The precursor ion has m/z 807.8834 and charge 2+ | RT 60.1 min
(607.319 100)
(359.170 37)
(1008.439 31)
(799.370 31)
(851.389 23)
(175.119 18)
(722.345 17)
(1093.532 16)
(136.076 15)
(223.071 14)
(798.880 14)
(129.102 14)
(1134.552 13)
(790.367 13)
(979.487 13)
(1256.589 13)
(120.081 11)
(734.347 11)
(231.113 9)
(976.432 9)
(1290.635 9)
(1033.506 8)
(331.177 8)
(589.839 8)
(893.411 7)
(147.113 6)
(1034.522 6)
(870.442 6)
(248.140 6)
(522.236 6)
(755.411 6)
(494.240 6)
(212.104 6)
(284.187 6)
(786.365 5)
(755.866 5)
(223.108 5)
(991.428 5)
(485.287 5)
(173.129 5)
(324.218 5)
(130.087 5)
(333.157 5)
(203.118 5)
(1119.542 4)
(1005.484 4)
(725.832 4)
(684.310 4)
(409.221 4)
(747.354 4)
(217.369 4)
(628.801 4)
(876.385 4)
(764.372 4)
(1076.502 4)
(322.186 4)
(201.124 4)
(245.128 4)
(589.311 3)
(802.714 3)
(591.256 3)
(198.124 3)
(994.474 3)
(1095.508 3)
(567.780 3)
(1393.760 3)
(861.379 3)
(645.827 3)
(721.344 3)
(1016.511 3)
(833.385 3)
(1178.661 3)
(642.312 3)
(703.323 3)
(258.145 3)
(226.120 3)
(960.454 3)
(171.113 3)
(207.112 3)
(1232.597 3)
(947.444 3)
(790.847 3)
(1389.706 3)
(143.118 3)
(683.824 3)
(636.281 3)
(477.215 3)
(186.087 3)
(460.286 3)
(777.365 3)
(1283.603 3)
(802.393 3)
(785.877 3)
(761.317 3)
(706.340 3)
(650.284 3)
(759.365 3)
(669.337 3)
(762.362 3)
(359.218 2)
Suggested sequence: (+26.02)-FGQYNKEDPTSFR [0.85]
Modified residues: an acetaldehyde adduct on the N-terminus
Precursor error: +3.0 ppm
Matched intensity: 59%
Bonds covered: 11 of 12
From protein: Protein transport protein Sec23B (Sec23b, Q9D662)
Protein positions: 559-571
Protein's organism: Mus musculus
Annotation: imm(F) (120.081); imm(Y) (136.076); y1 (175.119); internal-GQ (186.087); a2 (203.118); b2 (231.113); internal-KE (258.145); y2 (322.186); a3 (331.177); b3 (359.170); y3 (409.221); a4 (494.240); b4 (522.236); y5-H2O (589.311); y5 (607.319); y10 2+ (628.801); b5 (636.281); y11-H2O 2+ (683.824); y11-NH3 2+ (684.310); y12 2+ (721.344); y6 (722.345); b6-NH3 (747.354); b6 (764.372); parent-H2O 2+ (798.880); parent-NH3 2+ (799.370); y7-H2O (833.385); y7 (851.389); b7-NH3 (876.385); b7 (893.411); y8 (979.487); b8-NH3 (991.428); b8 (1008.439); y9-NH3 (1076.502); y9 (1093.532); y10 (1256.589)

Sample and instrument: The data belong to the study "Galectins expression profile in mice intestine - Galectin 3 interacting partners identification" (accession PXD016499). The material is from Mus musculus. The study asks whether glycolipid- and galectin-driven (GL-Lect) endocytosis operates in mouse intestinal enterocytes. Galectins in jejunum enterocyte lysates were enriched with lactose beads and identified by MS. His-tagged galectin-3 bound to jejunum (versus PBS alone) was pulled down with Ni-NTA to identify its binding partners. The sample: strain: C57BL/6; material: jejunum enterocytes. Proteins were cut into peptides with trypsin. Which fragmentation method? HCD.